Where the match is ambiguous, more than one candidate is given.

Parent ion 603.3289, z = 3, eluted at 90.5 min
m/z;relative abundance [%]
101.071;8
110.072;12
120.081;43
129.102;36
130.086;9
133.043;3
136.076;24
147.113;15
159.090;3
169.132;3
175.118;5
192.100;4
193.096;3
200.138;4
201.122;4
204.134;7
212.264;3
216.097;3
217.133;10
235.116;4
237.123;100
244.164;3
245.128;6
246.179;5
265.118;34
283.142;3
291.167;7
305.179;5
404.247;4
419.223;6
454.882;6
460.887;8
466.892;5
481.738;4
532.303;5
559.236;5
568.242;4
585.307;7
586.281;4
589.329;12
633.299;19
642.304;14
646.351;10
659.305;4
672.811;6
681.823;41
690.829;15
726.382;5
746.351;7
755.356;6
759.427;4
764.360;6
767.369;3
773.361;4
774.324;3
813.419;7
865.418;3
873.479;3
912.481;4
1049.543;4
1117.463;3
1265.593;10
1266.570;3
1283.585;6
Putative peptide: LKPFFGSSANINQISGK
Probability correct: 0.99
Mods: none | Formula: C82H130N22O24 | Precursor mass error: +1.1 ppm | Cleavages seen: 8 of 16 | Protein: Oxysterol-binding protein-related protein 5 (Osbpl5, Q9ER64) | Protein's organism: Mus musculus | Precursor neutral mass: 1806.965 Da | Residues whose order the peaks leave open: L1-A9
Labelled peaks: [(120.08, "imm F"), (129.10, "y1-H2O+"), (147.11, "y1+"), (646.35, "y6+"), (130.09, "y1-NH3+"), (101.07, "imm Q"), (291.17, "y3+"), (204.13, "y2+"), (532.30, "y5+"), (726.38, "y14-H2O++"), (404.25, "y4+"), (1049.54, "b10+"), (759.43, "y7+"), (873.48, "y8+")]

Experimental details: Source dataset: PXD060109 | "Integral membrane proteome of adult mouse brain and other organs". The sample was sourced from Mus musculus. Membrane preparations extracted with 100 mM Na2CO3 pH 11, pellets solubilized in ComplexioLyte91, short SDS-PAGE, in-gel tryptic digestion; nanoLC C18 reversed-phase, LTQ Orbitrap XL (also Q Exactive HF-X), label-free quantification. Recorded for this sample: genotype: wild type; material: lung; extract: integral membrane fraction (carbonate-extracted); time: adult. Peptides were generated by digestion with trypsin.